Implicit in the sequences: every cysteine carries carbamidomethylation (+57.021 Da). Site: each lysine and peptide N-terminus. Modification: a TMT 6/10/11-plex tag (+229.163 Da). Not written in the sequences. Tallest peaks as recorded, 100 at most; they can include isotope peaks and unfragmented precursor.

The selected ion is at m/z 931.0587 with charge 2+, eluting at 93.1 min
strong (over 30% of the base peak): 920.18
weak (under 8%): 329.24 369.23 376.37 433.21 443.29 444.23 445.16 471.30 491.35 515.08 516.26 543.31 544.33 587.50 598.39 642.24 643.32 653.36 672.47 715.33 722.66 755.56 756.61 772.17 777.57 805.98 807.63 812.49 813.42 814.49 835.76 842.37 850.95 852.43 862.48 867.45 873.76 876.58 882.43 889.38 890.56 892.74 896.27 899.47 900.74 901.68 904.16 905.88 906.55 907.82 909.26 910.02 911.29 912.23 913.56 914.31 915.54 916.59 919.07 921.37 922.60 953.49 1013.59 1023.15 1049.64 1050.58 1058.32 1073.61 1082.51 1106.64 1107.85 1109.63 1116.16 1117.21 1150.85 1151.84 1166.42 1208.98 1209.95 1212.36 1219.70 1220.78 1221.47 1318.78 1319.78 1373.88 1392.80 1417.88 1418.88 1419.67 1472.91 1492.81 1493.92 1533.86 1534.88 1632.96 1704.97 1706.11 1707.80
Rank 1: VDVVLGPIQLQTPPR (fairly confident)
Chemical formula: C82[13C]4H146N21[15N]O23
Monoisotopic mass: 1860.1036 Da
Mass error: -0.4 ppm
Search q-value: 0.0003
Protein: Scavenger receptor cysteine-rich domain-containing protein DMBT1 (DMBT1, Q9UGM3)
Protein's organism: Homo sapiens
Precursor neutral mass: 1860.103 Da
Annotation:
444.23 → b2
755.56 → b5
543.31 → b3
642.24 → b4
1106.64 → y10
1219.70 → y11
812.49 → b6
445.16 → b2 isotope
756.61 → b5 isotope
544.33 → b3 isotope

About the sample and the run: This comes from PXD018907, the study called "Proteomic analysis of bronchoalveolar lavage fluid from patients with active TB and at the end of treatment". Derived from Homo sapiens. Experimental condition: material: bronchoalveolar lavage fluid supernatant; mixed groups: active TB pretreatment and end of treatment in one TMT set; extract: albumin and IgG depleted, C18 StageTip fractionated peptides; fraction: fraction 7. The peptides come from proteins digested with trypsin. Instrument used: Orbitrap Fusion Lumos. Fragmentation used: CID. Fragment m/z values are accurate only to about 0.5.